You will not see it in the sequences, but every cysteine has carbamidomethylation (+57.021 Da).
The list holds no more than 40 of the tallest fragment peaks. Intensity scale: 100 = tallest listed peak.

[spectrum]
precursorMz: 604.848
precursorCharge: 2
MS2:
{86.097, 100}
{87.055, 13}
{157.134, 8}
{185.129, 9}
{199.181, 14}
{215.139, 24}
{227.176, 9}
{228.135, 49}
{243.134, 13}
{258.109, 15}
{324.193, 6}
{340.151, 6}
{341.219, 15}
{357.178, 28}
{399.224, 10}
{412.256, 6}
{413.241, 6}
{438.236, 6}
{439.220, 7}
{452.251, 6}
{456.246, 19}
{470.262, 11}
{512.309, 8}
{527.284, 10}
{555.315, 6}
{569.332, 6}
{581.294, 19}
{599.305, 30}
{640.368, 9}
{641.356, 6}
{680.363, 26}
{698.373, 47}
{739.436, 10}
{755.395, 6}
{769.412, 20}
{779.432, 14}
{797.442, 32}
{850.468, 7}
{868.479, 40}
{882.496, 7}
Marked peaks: b3 +(pyro)-EIV (324.193) | b4 +Q (452.251) | b5 +E (581.294) | b6 +V (680.363) | b7 +V (779.432) | b8 +A (850.468) | y2-H2O (228.135) | y3-H2O (341.219) | y4-H2O (412.256) | y4-NH3 (413.241) | y5-NH3 (512.309) | y7-H2O (739.436) | y8-NH3 (868.479) | internal VQE (357.178) | internal EVVA (399.224) | internal VQEV (456.246) | internal IVQE (470.262) | immonium L/I (86.097) | immonium N (87.055)
Possible identities: {"(pyro)-EIVQEVVALLN": "secure, 99%"}
Modified residues: cyclisation to pyroglutamate on the N-terminus | Share of listed intensity explained: 58% | Cleavages seen: 6 of 10 | Measured neutral mass: 1207.681 Da | Order not fixed by the main ion series: E1-V3, L9-N11

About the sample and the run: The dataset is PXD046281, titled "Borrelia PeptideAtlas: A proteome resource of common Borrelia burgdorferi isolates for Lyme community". Sample: Borreliella burgdorferi. Sample conditions: run type: fraction series; strain: B31-5A4; extract: total proteome, high pH reversed-phase fractionation; fraction: fraction 5.